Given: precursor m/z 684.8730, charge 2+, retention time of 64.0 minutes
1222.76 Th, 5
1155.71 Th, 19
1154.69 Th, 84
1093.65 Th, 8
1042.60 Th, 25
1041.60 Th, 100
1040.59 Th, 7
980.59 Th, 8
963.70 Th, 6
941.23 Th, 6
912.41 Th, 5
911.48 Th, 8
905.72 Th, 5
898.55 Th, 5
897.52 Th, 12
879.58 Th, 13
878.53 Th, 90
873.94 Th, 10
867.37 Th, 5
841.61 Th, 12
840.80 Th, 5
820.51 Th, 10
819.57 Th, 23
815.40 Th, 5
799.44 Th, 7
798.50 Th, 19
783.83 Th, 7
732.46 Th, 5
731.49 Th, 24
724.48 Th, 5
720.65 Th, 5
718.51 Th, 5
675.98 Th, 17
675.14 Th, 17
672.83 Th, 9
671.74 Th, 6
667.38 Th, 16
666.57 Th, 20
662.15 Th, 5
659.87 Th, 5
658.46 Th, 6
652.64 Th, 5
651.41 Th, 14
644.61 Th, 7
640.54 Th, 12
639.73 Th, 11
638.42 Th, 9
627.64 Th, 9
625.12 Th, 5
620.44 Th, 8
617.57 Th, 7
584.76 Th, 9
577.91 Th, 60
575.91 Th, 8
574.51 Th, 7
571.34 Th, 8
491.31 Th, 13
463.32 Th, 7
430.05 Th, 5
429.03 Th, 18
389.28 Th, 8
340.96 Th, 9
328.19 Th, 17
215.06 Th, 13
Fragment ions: [(389.28, "y3"), (731.49, "y6"), (878.53, "y7"), (1041.60, "y8"), (1154.69, "y9"), (577.91, "y9 2+"), (215.06, "b2"), (328.19, "b3"), (491.31, "b4"), (638.42, "b5"), (867.37, "b7"), (980.59, "b8"), (1093.65, "b9"), (1222.76, "b10"), (620.44, "b5-H2O"), (463.32, "a4"), (724.48, "a6"), (732.46, "y6 iso1"), (879.58, "y7 iso1"), (1042.60, "y8 iso1"), (1155.71, "y9 iso1")]
Candidate: TLLYFNDIIEK
Certainty: very strong, 99%
Theoretical neutral mass: 1367.7337 Da
Error: -1.6 ppm
Cleavages seen: 8 of 10
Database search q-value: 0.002
Neutral mass: 1367.731 Da
Specificity: one end was not made by the enzyme
Order taken from the database: T1-L2, N6-D7

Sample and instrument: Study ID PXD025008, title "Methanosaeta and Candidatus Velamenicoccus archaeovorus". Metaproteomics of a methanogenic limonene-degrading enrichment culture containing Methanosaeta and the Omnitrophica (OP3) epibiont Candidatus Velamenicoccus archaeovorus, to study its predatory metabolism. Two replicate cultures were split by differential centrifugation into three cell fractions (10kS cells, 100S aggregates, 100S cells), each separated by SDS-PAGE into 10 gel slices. Experimental condition: run type: fraction series; organism: Methanosaeta and Candidatus Velamenicoccus archaeovorus (enrichment culture); material: cells; medium: methanogenic medium with limonene as carbon source; fraction: gel slice 10. The peptides come from proteins digested with trypsin. Spectra were recorded on LTQ Orbitrap Velos using CID fragmentation. Fragments were measured at unit resolution, so match them within 0.5 m/z.